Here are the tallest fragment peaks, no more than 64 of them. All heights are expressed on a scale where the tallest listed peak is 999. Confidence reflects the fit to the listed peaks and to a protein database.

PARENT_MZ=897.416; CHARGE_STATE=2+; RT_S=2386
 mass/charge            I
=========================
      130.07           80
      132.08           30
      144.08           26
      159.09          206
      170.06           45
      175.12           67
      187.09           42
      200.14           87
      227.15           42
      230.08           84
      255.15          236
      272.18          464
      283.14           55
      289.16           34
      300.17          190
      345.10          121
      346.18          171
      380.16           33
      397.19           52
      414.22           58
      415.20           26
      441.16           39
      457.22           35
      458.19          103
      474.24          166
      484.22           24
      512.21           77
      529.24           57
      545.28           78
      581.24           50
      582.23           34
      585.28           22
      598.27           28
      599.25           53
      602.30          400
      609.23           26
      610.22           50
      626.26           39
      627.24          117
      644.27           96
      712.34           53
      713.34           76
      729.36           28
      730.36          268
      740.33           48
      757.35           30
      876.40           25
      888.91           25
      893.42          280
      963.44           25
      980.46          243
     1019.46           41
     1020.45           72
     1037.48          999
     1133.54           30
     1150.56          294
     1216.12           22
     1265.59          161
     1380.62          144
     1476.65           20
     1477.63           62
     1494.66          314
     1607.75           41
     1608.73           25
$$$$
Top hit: WLNDDLGSYQGAQGNR
Probability: 99%
Mods: none
Elemental formula: C76H112N24O27
Bonds covered: 15 of 15
Taxon: Homo sapiens
Order taken from the database: none
Fragment assignments:
- y1, 175.12
- y2, 289.16
- y3, 346.18
- y4, 474.24
- y5, 545.28
- y6, 602.30
- y7, 730.36
- y8, 893.42
- y9, 980.46
- y10, 1037.48
- y11, 1150.56
- y12, 1265.59
- y13, 1380.62
- y14, 1494.66
- y15, 1607.75
- b2, 300.17
- b3, 414.22
- b4, 529.24
- b5, 644.27
- b6, 757.35
- y4-NH3, 457.22
- y6-NH3, 585.28
- y7-NH3, 713.34
- y8-NH3, 876.40
- y10-H2O, 1019.46
- y10-NH3, 1020.45
- y11-NH3, 1133.54
- y14-H2O, 1476.65
- y14-NH3, 1477.63
- b3-NH3, 397.19
- b4-NH3, 512.21
- b5-H2O, 626.26
- b5-NH3, 627.24
- b6-NH3, 740.33
- a2, 272.18
- a6, 729.36
- internal ND, 230.08
- internal NDD, 345.10
- internal LNDD, 458.19
- imm. W, 159.09

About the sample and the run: Sample origin: Homo sapiens. The experiment used HCD for fragmentation.